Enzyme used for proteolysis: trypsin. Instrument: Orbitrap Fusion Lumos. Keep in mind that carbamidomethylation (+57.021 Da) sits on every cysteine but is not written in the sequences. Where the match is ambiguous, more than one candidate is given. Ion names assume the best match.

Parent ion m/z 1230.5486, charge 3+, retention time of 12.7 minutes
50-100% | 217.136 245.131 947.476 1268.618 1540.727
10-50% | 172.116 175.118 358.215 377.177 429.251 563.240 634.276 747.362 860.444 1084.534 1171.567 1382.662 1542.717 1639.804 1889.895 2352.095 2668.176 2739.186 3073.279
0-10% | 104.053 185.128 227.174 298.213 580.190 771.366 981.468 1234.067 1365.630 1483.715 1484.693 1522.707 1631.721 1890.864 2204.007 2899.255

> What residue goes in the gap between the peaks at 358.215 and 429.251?
The residue mass of alanine (A) is 71.037, which matches the gap of 71.036.

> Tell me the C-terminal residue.
It is arginine (R).

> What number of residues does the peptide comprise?
Residues: 35.

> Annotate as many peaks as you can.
[(175.118, "y1 +R"), (377.177, "y3 +SD"), (563.240, "y5 +GE"), (634.276, "y6 +A"), (747.362, "y7 +L"), (860.444, "y8 +L"), (947.476, "y9 +S"), (1084.534, "y10 +H"), (1171.567, "y11 +S"), (1268.618, "y12 +P"), (1382.662, "y13 +N"), (1483.715, "y14 +T"), (1540.727, "y15 +G"), (1639.804, "y16 +V"), (1889.895, "y18 +SY"), (2204.007, "y21 +DQA"), (2668.176, "y25"), (2739.186, "y26 +A"), (2899.255, "y27 +C"), (3073.279, "y29 +SS"), (245.131, "b2 +ML"), (358.215, "b3 +L"), (429.251, "b4 +A"), (1365.630, "y13-NH3"), (1522.707, "y15-H2O"), (217.136, "a2"), (185.128, "internal-LA"), (227.174, "internal-LL"), (298.213, "internal-LLA"), (104.053, "imm(M)")]

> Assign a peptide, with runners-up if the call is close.
MLLASTSSCASDDFDQASYVGTNPSHSLLAGESDR
How sure: very strong, 99%
Alternative assignments: none close

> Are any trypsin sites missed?
None present.